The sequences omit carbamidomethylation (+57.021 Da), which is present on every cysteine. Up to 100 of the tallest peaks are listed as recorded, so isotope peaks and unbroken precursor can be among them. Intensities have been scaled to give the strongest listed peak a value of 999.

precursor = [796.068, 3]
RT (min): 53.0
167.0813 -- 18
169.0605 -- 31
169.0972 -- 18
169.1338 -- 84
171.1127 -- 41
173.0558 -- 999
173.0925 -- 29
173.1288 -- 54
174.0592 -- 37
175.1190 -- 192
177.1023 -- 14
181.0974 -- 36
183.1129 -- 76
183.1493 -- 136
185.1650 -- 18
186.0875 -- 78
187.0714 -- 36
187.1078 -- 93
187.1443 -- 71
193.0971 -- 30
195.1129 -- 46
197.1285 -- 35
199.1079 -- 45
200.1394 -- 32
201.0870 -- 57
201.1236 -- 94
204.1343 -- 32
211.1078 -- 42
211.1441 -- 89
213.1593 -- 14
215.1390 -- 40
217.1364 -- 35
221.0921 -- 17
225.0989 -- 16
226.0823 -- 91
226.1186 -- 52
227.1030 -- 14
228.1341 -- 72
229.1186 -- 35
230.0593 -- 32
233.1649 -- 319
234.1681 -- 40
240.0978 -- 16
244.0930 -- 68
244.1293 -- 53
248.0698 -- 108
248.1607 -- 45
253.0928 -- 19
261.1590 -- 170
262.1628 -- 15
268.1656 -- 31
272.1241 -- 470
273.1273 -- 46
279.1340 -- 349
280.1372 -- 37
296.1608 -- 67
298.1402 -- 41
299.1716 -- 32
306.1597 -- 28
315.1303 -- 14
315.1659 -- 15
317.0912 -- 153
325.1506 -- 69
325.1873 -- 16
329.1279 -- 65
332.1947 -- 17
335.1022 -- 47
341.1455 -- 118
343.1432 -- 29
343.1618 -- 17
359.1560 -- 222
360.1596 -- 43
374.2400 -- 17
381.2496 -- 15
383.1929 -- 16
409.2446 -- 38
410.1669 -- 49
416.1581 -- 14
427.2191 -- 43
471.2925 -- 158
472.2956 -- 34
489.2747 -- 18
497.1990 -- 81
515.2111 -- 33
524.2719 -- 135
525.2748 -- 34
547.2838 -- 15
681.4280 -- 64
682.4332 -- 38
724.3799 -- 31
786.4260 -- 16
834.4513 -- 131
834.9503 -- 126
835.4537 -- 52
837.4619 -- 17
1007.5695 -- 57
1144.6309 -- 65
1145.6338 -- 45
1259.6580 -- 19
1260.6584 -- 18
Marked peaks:
m/z 175.1190: y1 +R
m/z 306.1597: y2 +M
m/z 724.3799: y6
m/z 837.4619: y7 +I
m/z 1007.5695: y9 +GI
m/z 1144.6309: y10 +H
m/z 1259.6580: y11 +D
m/z 834.4513: y15²⁺
m/z 173.0558: b1 +(carb)-E
m/z 272.1241: b2 +V
m/z 359.1560: b3 +S
m/z 341.1455: b3-H2O
m/z 244.1293: a2
m/z 296.1608: int(PPT)
m/z 317.0912: int(SCS-H2O)
m/z 335.1022: int(SCS)
m/z 409.2446: int(IPPT)
m/z 427.2191: int(PTID)
m/z 524.2719: int(PPTID)
m/z 174.0592: b1 iso1
m/z 273.1273: b2 iso1
m/z 360.1596: b3 iso1
m/z 525.2748: int(PPTID) iso1
m/z 834.9503: y15²⁺ iso1
m/z 835.4537: y15²⁺ iso2
m/z 1145.6338: y10 iso1
m/z 1260.6584: y11 iso1
Possible sequences:
- (carb)-EVSCSIPPTIDHGIITFAVMR, 0.90
PTMs: carbamylation on the N-terminus | Elemental formula: C104H168N28O32S2 | Calculated monoisotopic mass: 2385.1821 Da | Bonds covered: 11 of 20 | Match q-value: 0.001 | Stretches of unproven order: C4-I6, P7-I10, G13-I14, T16-V19

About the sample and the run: Sample conditions: organism: Vibrio anguillarum. Protein cleavage by trypsin. Which instrument and fragmentation? Q Exactive and HCD.